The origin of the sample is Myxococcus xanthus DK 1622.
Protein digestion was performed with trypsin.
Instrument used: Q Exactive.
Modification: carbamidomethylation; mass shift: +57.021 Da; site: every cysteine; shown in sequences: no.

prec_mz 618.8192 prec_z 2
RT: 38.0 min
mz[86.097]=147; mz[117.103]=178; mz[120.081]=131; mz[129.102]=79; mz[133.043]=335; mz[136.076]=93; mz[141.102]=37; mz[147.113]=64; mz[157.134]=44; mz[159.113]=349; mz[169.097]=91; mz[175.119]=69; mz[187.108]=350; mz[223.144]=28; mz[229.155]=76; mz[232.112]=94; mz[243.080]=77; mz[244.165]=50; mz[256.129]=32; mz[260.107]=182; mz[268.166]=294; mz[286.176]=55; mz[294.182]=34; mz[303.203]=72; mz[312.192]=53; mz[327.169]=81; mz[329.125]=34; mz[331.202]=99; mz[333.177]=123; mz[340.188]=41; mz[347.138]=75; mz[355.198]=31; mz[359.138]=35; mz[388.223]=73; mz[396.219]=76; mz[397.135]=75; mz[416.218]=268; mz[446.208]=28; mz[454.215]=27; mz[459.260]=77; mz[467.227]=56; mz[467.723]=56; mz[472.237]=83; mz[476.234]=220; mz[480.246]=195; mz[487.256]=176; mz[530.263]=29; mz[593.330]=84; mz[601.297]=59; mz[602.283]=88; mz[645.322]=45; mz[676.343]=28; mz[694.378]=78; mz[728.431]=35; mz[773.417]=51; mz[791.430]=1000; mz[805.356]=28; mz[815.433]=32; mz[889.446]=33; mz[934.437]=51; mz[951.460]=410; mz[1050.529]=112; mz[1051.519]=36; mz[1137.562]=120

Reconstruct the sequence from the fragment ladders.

Taking the precursor at m/z 618.8192 with its charge of 2+, we get a neutral mass of 1235.624 Da.

y ions, from the C-terminus, starting at water plus a proton (19.018):
y1 147.113: +128.095 = K
y 333.177: +186.064 = possibly W, or A + D, or E + G (order not shown)
y 480.246: +147.069 = F
y 593.330: +113.084 = L/I
y 694.378: +101.048 = T
y 791.430: +97.052 = P
y 951.460: +160.030 = C(+57.02)
y 1050.529: +99.069 = V
y 1137.562: +87.033 = S
Intact peptide (MH+) less the final y ion: 99.07 = V

The b series goes from the N-terminus, and its starting value is a proton (1.007):
b2 187.108: +186.101 = possibly S + V (order not shown)
b3 286.176: +99.068 = V
b4 446.208: +160.032 = C(+57.02)

Putting the steps together: VSVCPTLF[186.064 Da]K. This is not a full sequence. Read L as L or I.

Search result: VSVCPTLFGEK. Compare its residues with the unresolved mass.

186.064: GE, 186.064 by calculation
Whole peptide: calculated 1235.622 Da, measured 1235.624.

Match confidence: firm, 99%
Matched peaks: y7 = 791.430; y8 = 951.460; b2 = 187.108; a2 = 159.113; imm(C(cam)) = 133.043; b3-H2O = 268.166; y8++ = 476.234; y4 = 480.246; int VC = 260.107; imm(L/I) = 86.097; imm(F) = 120.081; y3 = 333.177; y10 = 1137.562; y9 = 1050.529; int VC-CO = 232.112; b2-H2O = 169.097; y5 = 593.330; y1-H2O = 129.102; y6 = 694.378; int PTLF = 459.260; y7++ = 396.219; int SVC = 347.138; y1 = 147.113; y8-NH3++ = 467.723; y8-H2O++ = 467.227; b3 = 286.176; int PTL = 312.192; y8-NH3 = 934.437; y7-H2O = 773.417; int PTLFGE = 645.322; int CPT = 359.138; int PTL-H2O = 294.182; b4 = 446.208